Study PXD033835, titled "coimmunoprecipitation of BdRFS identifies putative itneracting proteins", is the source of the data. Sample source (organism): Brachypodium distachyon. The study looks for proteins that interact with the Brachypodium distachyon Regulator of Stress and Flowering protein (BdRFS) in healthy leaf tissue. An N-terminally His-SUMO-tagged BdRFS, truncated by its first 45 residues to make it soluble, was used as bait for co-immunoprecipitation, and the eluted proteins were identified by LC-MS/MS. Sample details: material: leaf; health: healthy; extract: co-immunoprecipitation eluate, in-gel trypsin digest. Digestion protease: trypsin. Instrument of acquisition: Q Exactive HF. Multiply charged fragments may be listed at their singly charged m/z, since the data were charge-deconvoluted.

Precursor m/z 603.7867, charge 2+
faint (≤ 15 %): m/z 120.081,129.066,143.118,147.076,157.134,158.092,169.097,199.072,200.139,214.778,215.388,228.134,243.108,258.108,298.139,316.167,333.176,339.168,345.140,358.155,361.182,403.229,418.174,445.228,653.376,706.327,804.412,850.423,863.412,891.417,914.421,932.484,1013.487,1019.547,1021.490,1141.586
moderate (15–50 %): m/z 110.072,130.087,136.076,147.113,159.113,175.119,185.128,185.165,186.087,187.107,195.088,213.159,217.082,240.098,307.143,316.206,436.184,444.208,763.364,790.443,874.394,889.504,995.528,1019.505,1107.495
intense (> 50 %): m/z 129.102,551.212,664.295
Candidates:
1) VSEQVIDEC(cam)K (99%)
Chemical formula: C49H83N13O20S | Calculated mass: 1205.5598 Da | Precursor mass error: -0.8 ppm | Matched intensity: 47% | Bonds covered: 9 of 9 | Precursor neutral mass: 1205.559 Da | Stretches of unproven order: none
Assignments:
y1-H2O	129.102
y1-NH3	130.087
y1	147.113
a2	159.113
b2-H2O	169.097
b2	187.107
b3-H2O	298.139
y2	307.143
int(SEQ)	345.140
y3-H2O	418.174
y3	436.184
b4	444.208
y4	551.212
y5	664.295
y6	763.364
y7-NH3	874.394
y7	891.417
y9	1107.495